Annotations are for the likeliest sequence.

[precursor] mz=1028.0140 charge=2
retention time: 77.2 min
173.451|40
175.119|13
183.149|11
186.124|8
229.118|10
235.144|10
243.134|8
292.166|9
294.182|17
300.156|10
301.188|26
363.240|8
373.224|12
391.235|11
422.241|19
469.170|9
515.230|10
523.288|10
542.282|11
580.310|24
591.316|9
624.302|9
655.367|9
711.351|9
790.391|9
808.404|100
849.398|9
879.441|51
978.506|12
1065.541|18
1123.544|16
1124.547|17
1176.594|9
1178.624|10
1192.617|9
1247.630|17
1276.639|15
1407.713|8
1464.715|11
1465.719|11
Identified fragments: 294.182 = y2, 422.241 = y4, 523.288 = y5, 580.310 = y6, 711.351 = y7, 808.404 = y8, 879.441 = y9, 978.506 = y10, 1065.541 = y11, 1178.624 = y12, 1464.715 = y15, 292.166 = b2, 391.235 = b3, 591.316 = b5, 1176.594 = b11, 1247.630 = b12, 790.391 = y8-H2O, 373.224 = b3-H2O, 363.240 = a3, 229.118 = internal VE, 300.156 = internal VEA, 515.230 = internal PMGTGA, 1465.719 = y15 iso1
Candidate peptides:
1) KYVEAGNDLSVAPMGTGAFK	almost certain
Theoretical neutral mass: 2054.0143 Da | Mass error: -0.4 ppm | Intensity explained: 64% | Bonds covered: 13 of 19 | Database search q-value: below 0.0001 | Source protein: ABC transporter, substrate-binding protein, family 5 (HMPREF0397_0075, D5RA40) | Species: Fusobacterium nucleatum | Residues whose order the peaks leave open: K1-Y2, E4-A5, G6-D8, G17-A18, F19-K20

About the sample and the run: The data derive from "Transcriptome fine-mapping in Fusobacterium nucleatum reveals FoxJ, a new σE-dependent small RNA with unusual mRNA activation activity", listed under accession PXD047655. The analysed material came from Fusobacterium nucleatum subsp. nucleatum ATCC 23726. Sample details: strain: ATCC 23726; material: cells; genome: NZ_CP028109.1. Cleavage enzyme: trypsin. The fragmentation method was HCD, and the measurements were made on Orbitrap Fusion.